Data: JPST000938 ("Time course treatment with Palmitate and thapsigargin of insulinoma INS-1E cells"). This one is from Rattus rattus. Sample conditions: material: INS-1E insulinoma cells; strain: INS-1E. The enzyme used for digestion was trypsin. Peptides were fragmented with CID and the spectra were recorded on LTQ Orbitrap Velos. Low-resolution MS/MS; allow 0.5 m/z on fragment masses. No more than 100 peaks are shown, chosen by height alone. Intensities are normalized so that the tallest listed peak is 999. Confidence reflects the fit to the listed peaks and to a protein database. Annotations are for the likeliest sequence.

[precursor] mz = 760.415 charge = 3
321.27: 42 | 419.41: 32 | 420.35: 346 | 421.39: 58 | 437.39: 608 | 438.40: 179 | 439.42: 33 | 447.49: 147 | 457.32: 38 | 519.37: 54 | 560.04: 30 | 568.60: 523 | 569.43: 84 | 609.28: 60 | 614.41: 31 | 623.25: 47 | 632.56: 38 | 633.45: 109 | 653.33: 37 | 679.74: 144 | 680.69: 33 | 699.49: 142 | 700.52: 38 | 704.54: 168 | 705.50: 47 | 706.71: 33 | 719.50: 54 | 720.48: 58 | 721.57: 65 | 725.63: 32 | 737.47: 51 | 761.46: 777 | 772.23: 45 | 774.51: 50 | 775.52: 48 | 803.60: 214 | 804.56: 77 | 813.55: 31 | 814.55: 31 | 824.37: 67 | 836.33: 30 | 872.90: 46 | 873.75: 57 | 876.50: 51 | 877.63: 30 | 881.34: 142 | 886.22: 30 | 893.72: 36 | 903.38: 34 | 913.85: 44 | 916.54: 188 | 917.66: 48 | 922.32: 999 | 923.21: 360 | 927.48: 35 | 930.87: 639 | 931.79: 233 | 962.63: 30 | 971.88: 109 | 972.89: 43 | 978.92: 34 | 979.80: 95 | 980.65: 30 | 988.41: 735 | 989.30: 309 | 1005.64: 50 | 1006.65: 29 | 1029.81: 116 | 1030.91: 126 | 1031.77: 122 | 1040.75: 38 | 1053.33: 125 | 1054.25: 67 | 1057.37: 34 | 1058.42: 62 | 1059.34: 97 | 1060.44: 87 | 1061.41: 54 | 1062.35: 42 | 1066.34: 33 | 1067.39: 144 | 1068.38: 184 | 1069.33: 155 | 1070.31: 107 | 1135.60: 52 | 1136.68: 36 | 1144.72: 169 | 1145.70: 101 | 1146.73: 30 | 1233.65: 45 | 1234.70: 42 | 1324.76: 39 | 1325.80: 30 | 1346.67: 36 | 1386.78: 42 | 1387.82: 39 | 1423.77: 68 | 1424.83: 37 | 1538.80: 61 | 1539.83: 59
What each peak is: 437.39 is y3, 737.47 is y6, 447.49 is y7++, 1135.60 is y9, 568.60 is y9++, 881.34 is y15++, 930.87 is y16++, 420.35 is b1, 519.37 is b2, 633.45 is b3, 704.54 is b4, 803.60 is b5, 916.54 is b6, 1029.81 is b7, 1144.72 is b8, 772.23 is b11++, 922.32 is b14++, 971.88 is b15++, 1053.33 is b16++, 321.27 is y2-NH3, 719.50 is y6-H2O, 720.48 is y6-NH3, 876.50 is y7-NH3, 421.39 is b1 M+1, 438.40 is y3 M+1, 705.50 is b4 M+1, 804.56 is b5 M+1, 877.63 is y7-NH3 M+1, 917.66 is b6 M+1, 1136.68 is y9 M+1, 1145.70 is b8 M+1
Assignment: (itraq8)-DVNAVLIDLERQGDVYR, probability 99%
PTMs: an iTRAQ 8-plex tag on the N-terminus
Elemental formula: C92[13C]7H163N28[15N]O32
Share of listed intensity explained: 48%
Cleavages seen: 13 of 16
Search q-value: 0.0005
Source protein: Double-stranded RNA-specific adenosine deaminase (Adar, P55266)
Protein positions: 279-295
Precursor neutral mass: 2278.223 Da